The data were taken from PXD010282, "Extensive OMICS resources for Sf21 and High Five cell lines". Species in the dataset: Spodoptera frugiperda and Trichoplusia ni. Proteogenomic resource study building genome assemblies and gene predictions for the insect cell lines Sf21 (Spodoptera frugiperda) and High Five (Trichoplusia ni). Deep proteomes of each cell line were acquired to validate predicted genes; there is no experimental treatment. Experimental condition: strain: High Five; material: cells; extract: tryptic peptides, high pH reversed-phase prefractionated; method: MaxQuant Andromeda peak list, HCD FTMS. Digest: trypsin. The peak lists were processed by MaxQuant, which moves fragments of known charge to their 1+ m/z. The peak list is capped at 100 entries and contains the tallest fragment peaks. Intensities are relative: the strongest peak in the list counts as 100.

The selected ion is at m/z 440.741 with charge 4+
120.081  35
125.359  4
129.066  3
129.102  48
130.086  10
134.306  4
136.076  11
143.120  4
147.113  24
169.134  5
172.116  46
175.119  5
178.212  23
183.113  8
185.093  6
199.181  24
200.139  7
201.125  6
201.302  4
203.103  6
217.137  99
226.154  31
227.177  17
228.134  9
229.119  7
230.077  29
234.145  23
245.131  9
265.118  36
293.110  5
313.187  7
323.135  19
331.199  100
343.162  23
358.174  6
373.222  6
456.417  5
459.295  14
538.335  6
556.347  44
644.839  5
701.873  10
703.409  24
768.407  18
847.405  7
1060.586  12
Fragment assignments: y3 at 331.199 | a2 at 217.137 | y1-H2O at 129.102 | y5 at 556.347 | imm(F) at 120.081 | int. PK at 226.154 | int. DN at 230.077 | int. IL-CO at 199.181 | y1 at 147.113 | y6 at 703.409 | int. LDN at 343.162 | y2 at 234.145 | int. IL at 227.177 | y4 at 459.295 | y9 at 1060.586 | y1-NH3 at 130.086 | y12++ at 701.873 | int. NL at 228.134 | b2 at 245.131 | int. NL-CO at 200.139 | y3-H2O at 313.187 | int. LD at 229.119 | y5-H2O at 538.335 | int. PS at 185.093 | int. NDK at 358.174 | int. LD-CO at 201.125 | int. KFP at 373.222
Leading candidate: MILDNLNDKFPKPSK
Confidence: confident
Elemental formula: C79H130N20O23S
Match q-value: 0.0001
Species: Trichoplusia ni
Order taken from the database: M1-I2, D4-L6, N7-K9